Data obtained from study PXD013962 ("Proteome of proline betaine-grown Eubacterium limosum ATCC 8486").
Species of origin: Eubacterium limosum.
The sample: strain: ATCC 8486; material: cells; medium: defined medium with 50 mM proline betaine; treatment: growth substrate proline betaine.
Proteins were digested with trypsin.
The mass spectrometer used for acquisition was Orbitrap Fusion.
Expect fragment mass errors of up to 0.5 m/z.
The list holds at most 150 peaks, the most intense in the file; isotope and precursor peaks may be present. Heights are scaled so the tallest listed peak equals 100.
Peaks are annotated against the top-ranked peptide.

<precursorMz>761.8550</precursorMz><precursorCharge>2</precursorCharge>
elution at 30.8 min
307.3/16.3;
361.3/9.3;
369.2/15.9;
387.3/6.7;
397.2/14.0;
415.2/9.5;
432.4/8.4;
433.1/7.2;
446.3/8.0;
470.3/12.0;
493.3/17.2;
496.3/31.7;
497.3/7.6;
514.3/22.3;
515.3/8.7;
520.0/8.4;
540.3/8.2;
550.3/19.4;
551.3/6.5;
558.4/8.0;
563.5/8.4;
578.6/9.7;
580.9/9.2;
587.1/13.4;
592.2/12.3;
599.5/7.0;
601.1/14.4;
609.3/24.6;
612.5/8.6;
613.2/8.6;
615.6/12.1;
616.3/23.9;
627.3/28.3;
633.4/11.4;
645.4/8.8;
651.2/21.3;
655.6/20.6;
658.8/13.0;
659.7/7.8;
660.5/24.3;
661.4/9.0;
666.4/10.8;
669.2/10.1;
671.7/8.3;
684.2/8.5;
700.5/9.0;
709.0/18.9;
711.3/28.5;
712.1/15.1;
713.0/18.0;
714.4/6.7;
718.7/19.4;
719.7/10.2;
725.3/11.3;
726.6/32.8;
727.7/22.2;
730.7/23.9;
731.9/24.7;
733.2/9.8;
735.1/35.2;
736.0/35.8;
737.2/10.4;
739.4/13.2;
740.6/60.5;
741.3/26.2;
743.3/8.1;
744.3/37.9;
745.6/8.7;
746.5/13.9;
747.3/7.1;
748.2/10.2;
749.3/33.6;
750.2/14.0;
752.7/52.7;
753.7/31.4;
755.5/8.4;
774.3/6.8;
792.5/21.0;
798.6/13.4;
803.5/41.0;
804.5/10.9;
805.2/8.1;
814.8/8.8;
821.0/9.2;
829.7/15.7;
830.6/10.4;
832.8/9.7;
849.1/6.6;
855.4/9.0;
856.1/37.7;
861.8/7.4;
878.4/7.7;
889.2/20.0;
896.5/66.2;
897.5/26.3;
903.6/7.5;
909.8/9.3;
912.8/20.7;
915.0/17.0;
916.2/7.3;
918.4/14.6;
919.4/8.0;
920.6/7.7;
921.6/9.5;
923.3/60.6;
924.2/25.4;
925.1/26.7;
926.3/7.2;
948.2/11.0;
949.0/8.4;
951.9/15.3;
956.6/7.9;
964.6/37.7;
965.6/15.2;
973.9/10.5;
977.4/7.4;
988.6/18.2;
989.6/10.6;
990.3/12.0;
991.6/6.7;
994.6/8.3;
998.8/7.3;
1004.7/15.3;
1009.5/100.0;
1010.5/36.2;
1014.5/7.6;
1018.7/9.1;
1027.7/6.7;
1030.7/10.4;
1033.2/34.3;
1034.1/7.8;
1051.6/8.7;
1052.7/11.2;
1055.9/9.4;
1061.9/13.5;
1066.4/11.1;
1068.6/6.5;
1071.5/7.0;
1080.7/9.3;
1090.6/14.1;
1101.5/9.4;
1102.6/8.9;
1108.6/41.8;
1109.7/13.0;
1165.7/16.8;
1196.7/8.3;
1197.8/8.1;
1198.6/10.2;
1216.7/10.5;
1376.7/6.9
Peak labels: 307.3 (y2 +C(cam)K); 493.3 (y3 +W); 550.3 (y4 +G); 651.2 (y5 +T); 896.5 (y7 +MN); 1009.5 (y8 +L); 1108.6 (y9 +V); 415.2 (b4); 514.3 (b5 +V); 627.3 (b6 +L); 1216.7 (b11); 878.4 (y7-H2O); 991.6 (y8-H2O); 397.2 (b4-H2O); 496.3 (b5-H2O); 609.3 (b6-H2O); 855.4 (b8-NH3); 956.6 (b9-NH3); 1198.6 (b11-H2O); 387.3 (a4); 752.7 (precursor-H2O++); 497.3 (b5-H2O isotope); 515.3 (b5 isotope); 551.3 (y4 isotope); 897.5 (y7 isotope); 1010.5 (y8 isotope); 1109.7 (y9 isotope)
Interpretation: EGDIVLMNTGWC(cam)K [0.99]
Molecular formula: C65H103N17O21S2
Theoretical neutral mass: 1521.6956 Da
Error: -0.1 ppm
Matched intensity: 26%
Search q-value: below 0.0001
Protein: Cyclase family protein (B2M23_14780, A0AAC9QVV9)
Location: 109-121
Neutral mass: 1521.695 Da
Stretches of unproven order: E1-I4, M7-N8, C12-K13